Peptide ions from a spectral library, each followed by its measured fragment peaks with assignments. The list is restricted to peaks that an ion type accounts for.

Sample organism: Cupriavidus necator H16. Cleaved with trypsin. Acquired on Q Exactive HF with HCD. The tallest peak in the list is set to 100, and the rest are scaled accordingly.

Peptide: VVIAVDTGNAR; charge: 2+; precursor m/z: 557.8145
[86.097, 62] = imm L/I
[131.082, 2] = internal TG-CO
[143.118, 2] = internal AV-CO
[157.134, 12] = internal IA-CO
[159.076, 2] = internal TG
[171.112, 3] = internal AV
[171.149, 82] = a2
[175.119, 7] = y1
[185.128, 29] = internal IA
[185.165, 6] = internal VI-CO
[199.144, 100] = b2
[213.160, 5] = internal VI
[217.082, 2] = internal DT
[284.197, 12] = internal VIA
[312.228, 27] = b3
[355.270, 6] = a4
[357.680, 4] = y7-H2O^2+
[366.685, 3] = y7^2+
[383.265, 19] = b4
[399.224, 3] = internal IAVD
[417.220, 8] = y4
[458.745, 4] = y9^2+
[518.268, 47] = y5
[615.284, 2] = y6-H2O
[616.271, 2] = y6-NH3
[633.295, 58] = y6
[714.355, 3] = y7-H2O
[732.364, 61] = y7
[785.394, 2] = y8-H2O
[803.401, 88] = y8
[916.485, 69] = y9
[1015.557, 2] = y10
Conf.: near certain

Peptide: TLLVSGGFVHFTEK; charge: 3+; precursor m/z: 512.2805
[110.072, 11] = imm H
[120.081, 17] = imm F
[129.102, 7] = y1-H2O
[130.086, 5] = y1-NH3
[145.061, 2] = internal SG
[147.113, 8] = y1
[159.113, 3] = internal VS-CO
[185.165, 36] = internal LV-CO
[187.108, 4] = internal VS
[187.144, 100] = a2
[197.129, 2] = b2-H2O
[199.181, 3] = internal LL-CO
[202.082, 3] = internal SGG
[213.160, 13] = internal LV
[215.139, 40] = b2
[227.175, 2] = internal LL
[258.145, 2] = y2-H2O
[276.156, 2] = y2
[285.135, 2] = internal HF
[328.223, 7] = b3
[349.151, 4] = internal SGGF
[377.203, 5] = y3
[454.237, 2] = y7^2+
[482.748, 4] = y8^2+
[515.226, 2] = internal HFTE
[524.272, 7] = y4
[545.770, 2] = y10-H2O^2+
[554.775, 30] = y10^2+
[604.309, 8] = y11^2+
[643.319, 2] = y5-H2O
[660.851, 3] = y12^2+
[661.330, 17] = y5
[760.400, 9] = y6
[907.469, 2] = y7
[964.491, 4] = y8
[1021.511, 9] = y9
[1090.536, 2] = y10-H2O
[1108.543, 32] = y10
[1207.609, 2] = y11
Conf.: near certain

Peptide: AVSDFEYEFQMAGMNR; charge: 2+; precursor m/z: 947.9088
[136.076, 6] = imm Y
[143.118, 42] = a2
[171.113, 35] = b2
[175.119, 13] = y1
[187.108, 3] = internal VS
[203.066, 5] = internal SD
[235.108, 7] = internal DF-CO
[258.145, 8] = b3
[263.103, 3] = internal DF
[272.136, 4] = y2-NH3
[277.118, 17] = internal FE
[289.162, 13] = y2
[293.113, 7] = internal EY
[350.135, 17] = internal SDF
[355.161, 7] = b4-H2O
[373.172, 15] = b4
[392.145, 7] = internal DFE
[420.202, 7] = y3
[440.181, 7] = internal FEY
[477.224, 46] = y4
[479.177, 18] = internal SDFE
[492.245, 8] = a5
[502.232, 4] = b5-H2O
[520.240, 7] = b5
[548.261, 35] = y5
[631.273, 4] = b6-H2O
[649.283, 9] = b6
[679.302, 44] = y6
[790.331, 6] = y7-NH3
[807.360, 40] = y7
[812.345, 5] = b7
[937.402, 3] = y8-NH3
[941.387, 6] = b8
[954.428, 79] = y8
[1065.461, 6] = y9-H2O
[1066.447, 6] = y9-NH3
[1083.471, 76] = y9
[1229.510, 6] = y10-NH3
[1246.535, 100] = y10
[1357.574, 8] = y11-H2O
[1375.578, 56] = y11
[1522.644, 20] = y12
[1637.669, 12] = y13
[1724.706, 27] = y14
Conf.: near certain

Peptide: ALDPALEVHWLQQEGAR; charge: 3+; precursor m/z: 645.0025
[141.102, 9] = internal PA-CO
[157.134, 100] = a2
[159.092, 8] = imm W
[169.097, 15] = internal PA
[175.119, 10] = y1
[185.092, 8] = internal DP-CO
[185.129, 48] = b2
[213.087, 9] = internal DP
[229.118, 12] = internal LD
[237.134, 4] = internal VH
[282.181, 7] = internal PAL
[284.124, 19] = internal DPA
[300.155, 24] = b3
[303.178, 11] = y3
[397.209, 7] = b4
[411.224, 17] = internal PALE
[432.220, 6] = y4
[510.292, 9] = internal PALEV
[545.287, 30] = y14^3+
[560.279, 10] = y5
[562.784, 18] = y9^2+
[612.318, 12] = y10^2+
[647.352, 14] = internal PALEVH
[667.833, 5] = y11-H2O^2+
[676.839, 10] = y11^2+
[688.338, 24] = y6
[733.381, 30] = y12^2+
[768.900, 29] = y13^2+
[801.422, 32] = y7
[808.425, 4] = y14-H2O^2+
[808.922, 5] = y14-H2O^2+ 13C
[817.426, 94] = y14^2+
[865.938, 4] = y15-H2O^2+
[874.940, 39] = y15^2+
[987.501, 46] = y8
[1124.560, 44] = y9
[1223.628, 16] = y10
[1352.672, 9] = y11
Conf.: near certain

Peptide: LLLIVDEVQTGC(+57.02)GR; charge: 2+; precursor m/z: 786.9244
[175.119, 9] = y1
[185.165, 5] = internal IV-CO
[199.181, 50] = a2
[213.160, 5] = internal IV
[227.175, 100] = b2
[232.140, 4] = y2
[326.244, 11] = internal LIV
[340.260, 68] = b3
[344.145, 4] = internal VDE
[392.171, 4] = y3
[425.348, 9] = a4
[439.328, 12] = internal LLIV
[449.192, 13] = y4
[453.344, 10] = b4
[550.240, 19] = y5
[661.273, 3] = y6-NH3
[678.299, 25] = y6
[777.369, 22] = y7
[888.399, 3] = y8-H2O
[906.410, 22] = y8
[1021.436, 62] = y9
[1102.500, 3] = y10-H2O
[1120.506, 83] = y10
[1233.590, 32] = y11
[1346.675, 16] = y12
Conf.: near certain